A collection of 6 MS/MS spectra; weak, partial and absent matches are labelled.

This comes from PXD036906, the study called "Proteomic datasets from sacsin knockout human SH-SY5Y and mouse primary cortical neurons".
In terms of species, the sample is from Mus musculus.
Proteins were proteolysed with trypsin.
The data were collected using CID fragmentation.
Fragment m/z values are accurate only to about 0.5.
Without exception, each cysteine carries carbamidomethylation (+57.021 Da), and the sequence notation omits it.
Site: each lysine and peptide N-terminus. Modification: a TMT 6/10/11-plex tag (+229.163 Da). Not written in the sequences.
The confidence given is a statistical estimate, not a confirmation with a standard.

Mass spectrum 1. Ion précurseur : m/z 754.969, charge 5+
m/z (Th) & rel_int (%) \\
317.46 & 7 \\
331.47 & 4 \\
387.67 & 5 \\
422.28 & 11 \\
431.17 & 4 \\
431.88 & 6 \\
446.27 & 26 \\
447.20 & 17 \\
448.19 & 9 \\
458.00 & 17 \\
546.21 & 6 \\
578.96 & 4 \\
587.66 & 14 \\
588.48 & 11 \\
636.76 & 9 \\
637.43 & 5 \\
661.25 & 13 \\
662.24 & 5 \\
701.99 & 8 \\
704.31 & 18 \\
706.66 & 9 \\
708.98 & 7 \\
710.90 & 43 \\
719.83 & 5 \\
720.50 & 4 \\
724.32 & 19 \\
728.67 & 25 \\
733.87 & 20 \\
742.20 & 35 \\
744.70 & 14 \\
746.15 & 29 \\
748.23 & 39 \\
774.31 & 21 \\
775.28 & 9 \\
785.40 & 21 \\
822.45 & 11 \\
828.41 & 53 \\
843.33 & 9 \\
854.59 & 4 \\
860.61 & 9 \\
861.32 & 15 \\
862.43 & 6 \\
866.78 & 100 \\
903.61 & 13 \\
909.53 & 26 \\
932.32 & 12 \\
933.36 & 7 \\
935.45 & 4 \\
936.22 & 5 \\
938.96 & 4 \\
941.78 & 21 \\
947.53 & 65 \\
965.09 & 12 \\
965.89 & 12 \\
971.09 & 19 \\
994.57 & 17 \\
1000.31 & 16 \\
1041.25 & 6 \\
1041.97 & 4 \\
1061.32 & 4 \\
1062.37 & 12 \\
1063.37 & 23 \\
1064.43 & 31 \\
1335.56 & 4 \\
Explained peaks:
y4 748.23
y15++ 1062.37
y16+++ +T 742.20
y18+++ +EE 828.41
y19+++ +D 866.78
y21+++ +NQ 947.53
y22+++ +A 971.09
b3 +QGM 546.21
b4 +D 661.25
b5 +L 774.31
b6 +S 861.32
b7 +A 932.32
b17++ 1061.32
b6-H2O 843.33
b4 iso1 662.24
b5 iso1 775.28
b6 iso1 862.43
b7 iso1 933.36
Putative peptide: QGMDLSANQDEETDQETFQLEIDRDTRK (prob. 0.90)
Elemental formula: C150[13C]8H254N42[15N]2O60S; Bond coverage: 11 of 27; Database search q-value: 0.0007; Neutral mass: 3769.809 Da; Residues whose order the peaks leave open: Q1-M3, N8-Q9, D14-T17, F18-R24, D25-K28

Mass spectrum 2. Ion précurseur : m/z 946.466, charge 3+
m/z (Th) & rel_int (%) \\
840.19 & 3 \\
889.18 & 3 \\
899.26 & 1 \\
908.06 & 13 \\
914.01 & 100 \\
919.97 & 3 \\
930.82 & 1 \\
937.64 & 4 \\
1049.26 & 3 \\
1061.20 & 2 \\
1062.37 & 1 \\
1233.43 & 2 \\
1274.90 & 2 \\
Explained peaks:
y16++ 889.18
y16-H3PO4++ 840.19
b17-H2O++ 1049.26
prec-H3PO4+++ 914.01
Putative peptide: AWNTEDDLPVYLARPGSAAQT[Phospho]PR (prob. 0.30); alternatively AWNTEDDLPVYLARPGS[Phospho]AAQTPR (prob. 0.25); alternatively anything else (prob. 0.45)
Neutral mass: 2836.376 Da

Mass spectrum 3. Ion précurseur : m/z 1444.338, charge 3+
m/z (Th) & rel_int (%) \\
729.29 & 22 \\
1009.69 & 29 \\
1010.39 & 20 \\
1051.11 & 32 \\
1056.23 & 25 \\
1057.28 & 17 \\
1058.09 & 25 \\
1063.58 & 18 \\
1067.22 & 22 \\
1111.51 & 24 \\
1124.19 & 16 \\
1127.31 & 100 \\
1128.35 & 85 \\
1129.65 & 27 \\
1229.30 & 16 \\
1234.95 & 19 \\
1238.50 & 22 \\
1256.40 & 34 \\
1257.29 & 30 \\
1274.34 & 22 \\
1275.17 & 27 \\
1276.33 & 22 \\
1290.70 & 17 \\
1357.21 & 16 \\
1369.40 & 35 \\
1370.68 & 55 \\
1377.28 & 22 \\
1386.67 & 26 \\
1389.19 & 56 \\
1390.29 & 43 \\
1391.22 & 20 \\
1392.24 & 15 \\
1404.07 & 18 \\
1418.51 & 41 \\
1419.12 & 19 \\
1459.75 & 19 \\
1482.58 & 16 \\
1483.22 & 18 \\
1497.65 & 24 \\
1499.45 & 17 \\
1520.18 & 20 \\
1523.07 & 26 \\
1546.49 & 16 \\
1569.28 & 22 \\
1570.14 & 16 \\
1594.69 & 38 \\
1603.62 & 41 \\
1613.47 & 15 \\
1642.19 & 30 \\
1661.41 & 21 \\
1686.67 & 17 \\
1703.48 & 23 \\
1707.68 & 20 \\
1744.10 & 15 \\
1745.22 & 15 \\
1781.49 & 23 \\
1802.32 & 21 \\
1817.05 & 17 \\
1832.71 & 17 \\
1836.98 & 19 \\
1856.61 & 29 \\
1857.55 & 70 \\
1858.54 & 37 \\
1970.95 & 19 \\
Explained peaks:
y10 1274.34
y11 +D 1389.19
y13 +TI 1603.62
y18++ 1009.69
y19++ +D 1067.22
b5 729.29
b8 +PTE 1056.23
b10 +AE 1256.40
b11 +L 1369.40
b12 +Q 1497.65
b15 +DMI 1856.61
b27-H2O++ 1520.18
b29-H2O++ 1642.19
y9 or b9 1127.31
b10-H2O or y22++ 1238.50
b8 iso1 1057.28
b10 iso1 1257.29
y11 iso1 1390.29
Putative peptide: SLGQNPTEAELQDMINEVDADGNGTIDFPEFLTM[Oxidation]M[Oxidation]AR (prob. 0.80); alternatively SLGQNPTEAELQDM[Oxidation]INEVDADGNGTIDFPEFLTMM[Oxidation]AR (prob. 0.05); alternatively SLGQNPTEAELQDM[Oxidation]INEVDADGNGTIDFPEFLTM[Oxidation]MAR (prob. 0.05)
Neutral mass: 4329.992 Da

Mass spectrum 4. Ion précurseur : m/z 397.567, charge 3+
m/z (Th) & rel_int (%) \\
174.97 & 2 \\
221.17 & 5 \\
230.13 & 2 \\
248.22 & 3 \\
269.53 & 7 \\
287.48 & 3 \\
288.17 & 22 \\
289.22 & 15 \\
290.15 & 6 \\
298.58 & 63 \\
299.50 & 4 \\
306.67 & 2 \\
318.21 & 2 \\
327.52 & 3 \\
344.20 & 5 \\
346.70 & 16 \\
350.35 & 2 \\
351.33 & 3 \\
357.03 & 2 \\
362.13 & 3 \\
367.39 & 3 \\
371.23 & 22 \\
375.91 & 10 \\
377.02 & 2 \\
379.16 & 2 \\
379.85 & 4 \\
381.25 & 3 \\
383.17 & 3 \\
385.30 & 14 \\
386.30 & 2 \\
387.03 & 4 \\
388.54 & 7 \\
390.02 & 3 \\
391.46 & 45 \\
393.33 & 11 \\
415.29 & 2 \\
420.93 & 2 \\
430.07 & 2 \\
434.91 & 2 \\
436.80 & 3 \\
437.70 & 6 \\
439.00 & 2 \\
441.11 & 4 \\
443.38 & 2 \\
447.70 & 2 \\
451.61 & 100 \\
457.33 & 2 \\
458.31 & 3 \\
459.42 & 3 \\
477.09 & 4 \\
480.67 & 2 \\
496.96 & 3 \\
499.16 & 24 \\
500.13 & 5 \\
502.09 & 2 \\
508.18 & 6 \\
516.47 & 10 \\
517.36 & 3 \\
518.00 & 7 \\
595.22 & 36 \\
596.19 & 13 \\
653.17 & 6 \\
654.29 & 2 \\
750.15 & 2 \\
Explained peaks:
y4 499.16
y6 +GP 653.17
y7++ +P 375.91
b2 +GG 344.20
b3 +P 441.11
b5 +PG 595.22
b6++ +P 346.70
b8++ +PI 451.61
y5++ or b5++ 298.58
prec-H2O+++ 391.46
y4 iso1 500.13
y6 iso1 654.29
Putative peptide: GGPPGPPINR (prob. 0.99)
Elemental formula: C50[13C]4H88N15[15N]O14; Bond coverage: 6 of 9; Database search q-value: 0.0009; Neutral mass: 1189.679 Da; Residues whose order the peaks leave open: G1-G2, P7-I8, N9-R10

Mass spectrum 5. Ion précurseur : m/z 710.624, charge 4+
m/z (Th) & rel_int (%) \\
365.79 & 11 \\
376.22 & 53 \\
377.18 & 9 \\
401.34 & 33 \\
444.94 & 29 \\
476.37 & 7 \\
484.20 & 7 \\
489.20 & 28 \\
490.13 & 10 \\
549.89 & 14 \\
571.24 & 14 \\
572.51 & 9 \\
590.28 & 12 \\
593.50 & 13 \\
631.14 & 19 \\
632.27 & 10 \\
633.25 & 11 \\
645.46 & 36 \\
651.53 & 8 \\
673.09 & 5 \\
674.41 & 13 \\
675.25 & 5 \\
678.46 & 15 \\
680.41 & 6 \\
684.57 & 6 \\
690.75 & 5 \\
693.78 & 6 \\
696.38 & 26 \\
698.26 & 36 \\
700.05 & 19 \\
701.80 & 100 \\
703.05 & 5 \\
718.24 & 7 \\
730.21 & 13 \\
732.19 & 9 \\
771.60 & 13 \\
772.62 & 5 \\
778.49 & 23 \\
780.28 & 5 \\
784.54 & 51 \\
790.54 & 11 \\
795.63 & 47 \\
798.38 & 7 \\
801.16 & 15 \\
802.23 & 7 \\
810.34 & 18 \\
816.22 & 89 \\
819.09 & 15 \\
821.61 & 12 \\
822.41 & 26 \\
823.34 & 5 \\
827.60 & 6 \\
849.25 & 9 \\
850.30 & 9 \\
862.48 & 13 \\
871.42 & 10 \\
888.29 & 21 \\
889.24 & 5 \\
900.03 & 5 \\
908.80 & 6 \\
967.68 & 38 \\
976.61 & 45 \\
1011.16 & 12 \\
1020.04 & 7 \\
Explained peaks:
y1 +K 376.22
y3 +TL 590.28
y4 +Q 718.24
y9++ 633.25
y10++ +D 690.75
y13++ +SNC 871.42
y15++ +PI 976.61
y16++ +S 1020.04
b5 631.14
b7 +VA 801.16
b8 +S 888.29
b11++ +PIS 593.50
b16++ 908.80
y2 or b3 489.20
b6 or b13++ 730.21
y1 iso1 377.18
b5 iso1 632.27
b7 iso1 802.23
b8 iso1 889.24
Putative peptide: AGMAAVASPISNCDLESFAQTLK (prob. 0.99)
Elemental formula: C117[13C]8H205N29[15N]2O39S2; Bond coverage: 11 of 22; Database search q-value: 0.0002; Neutral mass: 2838.467 Da; Residues whose order the peaks leave open: A1-A5, V6-A7, P9-I10, N12-C13, L15-E16, S17-A19, T21-L22

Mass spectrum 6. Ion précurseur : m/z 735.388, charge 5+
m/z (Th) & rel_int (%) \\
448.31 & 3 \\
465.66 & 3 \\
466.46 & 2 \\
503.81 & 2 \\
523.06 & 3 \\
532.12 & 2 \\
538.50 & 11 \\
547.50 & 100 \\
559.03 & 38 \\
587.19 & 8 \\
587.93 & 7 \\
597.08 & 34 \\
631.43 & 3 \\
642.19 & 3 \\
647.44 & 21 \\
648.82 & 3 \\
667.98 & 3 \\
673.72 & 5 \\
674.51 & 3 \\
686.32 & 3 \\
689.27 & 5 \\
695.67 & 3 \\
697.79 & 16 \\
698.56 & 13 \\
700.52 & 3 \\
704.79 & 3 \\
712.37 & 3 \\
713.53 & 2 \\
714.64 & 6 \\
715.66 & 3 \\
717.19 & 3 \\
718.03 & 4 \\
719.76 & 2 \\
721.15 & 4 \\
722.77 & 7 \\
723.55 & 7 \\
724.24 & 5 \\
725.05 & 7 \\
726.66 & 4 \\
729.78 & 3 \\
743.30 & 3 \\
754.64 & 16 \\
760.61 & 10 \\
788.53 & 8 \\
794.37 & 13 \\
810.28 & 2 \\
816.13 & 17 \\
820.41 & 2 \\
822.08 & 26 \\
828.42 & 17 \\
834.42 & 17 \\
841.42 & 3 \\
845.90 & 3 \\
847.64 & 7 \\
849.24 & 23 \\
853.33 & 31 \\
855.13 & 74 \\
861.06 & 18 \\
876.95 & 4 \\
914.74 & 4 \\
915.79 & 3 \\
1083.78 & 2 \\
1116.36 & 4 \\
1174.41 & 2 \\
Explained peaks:
y8++ 547.50
y9++ +V 597.08
y10++ +T 647.44
y11++ +T 697.79
y12++ +I 754.64
y21+++ 834.42
y22+++ +G 853.33
b9++ 559.03
Putative peptide: EGLLSMANAGPNTNGSQFFITTVPTPHLDGK (prob. 0.90)
Elemental formula: C157[13C]8H260N40[15N]2O50S; Bond coverage: 7 of 30; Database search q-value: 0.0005; Neutral mass: 3671.904 Da; Residues whose order the peaks leave open: E1-A9, P11-F19, P24-K31